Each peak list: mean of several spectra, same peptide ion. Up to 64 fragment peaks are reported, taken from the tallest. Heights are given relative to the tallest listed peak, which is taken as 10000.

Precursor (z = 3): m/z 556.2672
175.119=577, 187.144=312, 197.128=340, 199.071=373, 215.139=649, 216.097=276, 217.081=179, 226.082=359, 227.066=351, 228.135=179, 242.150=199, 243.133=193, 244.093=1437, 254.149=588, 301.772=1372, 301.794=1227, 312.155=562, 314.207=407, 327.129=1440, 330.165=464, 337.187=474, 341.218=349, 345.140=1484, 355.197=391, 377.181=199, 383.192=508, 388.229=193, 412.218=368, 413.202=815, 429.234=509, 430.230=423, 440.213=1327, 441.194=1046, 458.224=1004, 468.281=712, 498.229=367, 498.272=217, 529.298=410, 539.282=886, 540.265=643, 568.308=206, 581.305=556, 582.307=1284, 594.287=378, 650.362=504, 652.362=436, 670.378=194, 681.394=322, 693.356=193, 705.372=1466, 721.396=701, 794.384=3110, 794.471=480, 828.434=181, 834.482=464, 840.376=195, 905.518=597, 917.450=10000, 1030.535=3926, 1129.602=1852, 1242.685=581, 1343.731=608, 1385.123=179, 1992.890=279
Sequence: QDT[+79.9663]LVIPDLSC[+57.0215]LGR - low; QDTLVIPDLS[+79.9663]C[+57.0215]LGR - low
The fragments leave the site open.
From protein: Uncharacterized protein YagL (yagL, P77607); Protein positions: 108-121
Ion assignments, taking the likeliest candidate:
917.45 → y(8)
1030.54 → y(9)
1129.60 → y(10)
705.37 → y(6)
327.13 → b(3)-H3PO4
244.09 → b(2)
440.21 → b(4)-H3PO4
539.28 → b(5)-H3PO4
413.20 → int. PDLS
1242.69 → y(11)
175.12 → y(1)
652.36 → b(6)-H3PO4
226.08 → b(2)-H2O
227.07 → b(2)-NH3
216.10 → a(2)

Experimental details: The origin of the sample is Escherichia coli. The data were collected using HCD fragmentation.